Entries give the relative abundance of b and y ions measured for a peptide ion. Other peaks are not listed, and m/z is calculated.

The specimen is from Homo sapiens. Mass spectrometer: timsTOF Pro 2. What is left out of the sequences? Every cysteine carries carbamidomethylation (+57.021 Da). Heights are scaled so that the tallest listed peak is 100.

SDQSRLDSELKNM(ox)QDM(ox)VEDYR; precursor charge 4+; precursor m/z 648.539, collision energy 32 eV
331.125, int 42 = b3
338.182, int 49 = y2
453.209, int 50 = y3
574.258, int 59 = b5
582.252, int 68 = y4
681.320, int 57 = y5
787.353, int 72 = y12^2
802.369, int 33 = b7
824.883, int 57 = b14^2
828.356, int 84 = y6
851.874, int 49 = y13^2
882.397, int 100 = b15^2
1005.449, int 32 = b17^2
1018.444, int 44 = b9
1131.528, int 42 = b10

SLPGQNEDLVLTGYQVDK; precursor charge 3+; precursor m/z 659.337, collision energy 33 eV
361.208, int 21 = y3
483.256, int 5 = b5
489.267, int 32 = y4
597.299, int 2 = b6
652.330, int 13 = y5
690.356, int 13 = y12^2
709.352, int 39 = y6
726.342, int 17 = b7
747.378, int 10 = y13^2
810.399, int 100 = y7
811.407, int 22 = y14^2
841.369, int 32 = b8
888.444, int 13 = y16^2
923.483, int 32 = y8
954.453, int 27 = b9
1022.552, int 8 = y9
1053.521, int 14 = b10
1135.636, int 2 = y10

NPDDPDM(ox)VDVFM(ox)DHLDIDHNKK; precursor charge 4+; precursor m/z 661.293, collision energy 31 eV
389.251, int 76 = y3
442.157, int 79 = b4
526.310, int 40 = y4
539.210, int 36 = b5
617.812, int 51 = y10^2
654.237, int 34 = b6
691.330, int 63 = y11^2
754.421, int 7 = y6
764.864, int 53 = y12^2
801.272, int 47 = b7
814.398, int 100 = y13^2
869.448, int 18 = y7
871.912, int 41 = y14^2
921.446, int 65 = y15^2
1015.367, int 48 = b9
1114.436, int 9 = b10
1119.591, int 52 = y9

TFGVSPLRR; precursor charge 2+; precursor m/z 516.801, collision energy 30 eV
249.123, int 100 = b2
306.145, int 100 = b3
541.357, int 58 = y4
628.389, int 57 = y5
727.457, int 35 = y6
784.479, int 60 = y7
858.483, int 37 = b8
931.547, int 62 = y8

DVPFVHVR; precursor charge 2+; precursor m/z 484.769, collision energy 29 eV
274.187, int 26 = y2
411.246, int 56 = y3
459.224, int 22 = b4
510.315, int 50 = y4
657.383, int 100 = y5
695.351, int 31 = b6
754.436, int 100 = y6

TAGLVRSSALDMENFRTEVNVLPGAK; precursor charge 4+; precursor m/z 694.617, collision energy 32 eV
218.150, int 100 = y2
372.224, int 44 = y4
584.377, int 57 = y6
592.343, int 57 = y11^2
698.420, int 53 = y7
722.899, int 29 = y13^2
787.420, int 38 = y14^2
843.468, int 60 = b9
852.941, int 55 = y15^2
910.454, int 21 = y16^2
956.552, int 52 = b10
966.996, int 31 = y17^2
1046.031, int 26 = y19^2
1071.579, int 25 = b11

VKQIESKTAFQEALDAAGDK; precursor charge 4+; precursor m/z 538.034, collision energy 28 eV
319.161, int 32 = y3
345.177, int 45 = y7^2
390.198, int 14 = y4
461.235, int 69 = y5
469.313, int 29 = b4
566.822, int 41 = b10^2
576.262, int 100 = y6
689.346, int 26 = y7
695.372, int 41 = b12^2
730.891, int 48 = b13^2
760.384, int 32 = y8
776.386, int 35 = y15^2
889.426, int 40 = y9
985.568, int 11 = b9